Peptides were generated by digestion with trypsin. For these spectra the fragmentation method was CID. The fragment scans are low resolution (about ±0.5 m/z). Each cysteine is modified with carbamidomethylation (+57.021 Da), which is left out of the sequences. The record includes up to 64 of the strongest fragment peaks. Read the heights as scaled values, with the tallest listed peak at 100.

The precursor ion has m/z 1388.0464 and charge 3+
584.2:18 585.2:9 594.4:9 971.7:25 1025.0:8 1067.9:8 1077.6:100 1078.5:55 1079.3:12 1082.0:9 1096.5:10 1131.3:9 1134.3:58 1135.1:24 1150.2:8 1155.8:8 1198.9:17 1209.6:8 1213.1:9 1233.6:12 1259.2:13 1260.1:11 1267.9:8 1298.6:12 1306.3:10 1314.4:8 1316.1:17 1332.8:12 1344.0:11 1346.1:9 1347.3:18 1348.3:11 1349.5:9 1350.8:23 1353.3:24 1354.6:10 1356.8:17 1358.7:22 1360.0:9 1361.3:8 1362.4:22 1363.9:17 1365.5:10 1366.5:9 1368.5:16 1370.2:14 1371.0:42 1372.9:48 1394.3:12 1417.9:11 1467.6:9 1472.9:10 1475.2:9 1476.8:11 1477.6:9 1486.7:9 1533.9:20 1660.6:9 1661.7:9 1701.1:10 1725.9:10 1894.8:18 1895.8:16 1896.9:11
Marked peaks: 584.2 (y5), 1660.6 (y14), 971.7 (y17++), 1077.6 (y19++), 1134.3 (y20++), 1233.6 (y22++), 1298.6 (y23++), 1476.8 (y26++), 1096.5 (b10), 1209.6 (b11), 1316.1 (b24++), 1372.9 (b25++), 1725.9 (b31++), 1150.2 (b21-H2O++), 1894.8 (b17 or b34++), 585.2 (y5 iso1), 1661.7 (y14 iso1)
Candidates, best first:
1. DVLVTQLLDVLNNEEAQLPDPAIEDQGQEYVQPILNK picked at isotope +1: 20%
2. DVLVTQLLDVLNN[+0.9840]EEAQLPDPAIEDQGQEYVQPILNK: 20%
3. DVLVTQLLDVLN[+0.9840]NEEAQLPDPAIEDQGQEYVQPILNK: 20%
4. DVLVTQLLDVLNNEEAQ[+0.9840]LPDPAIEDQGQEYVQPILNK: 10%
Neutral mass: 4161.117 Da (M+1 peak)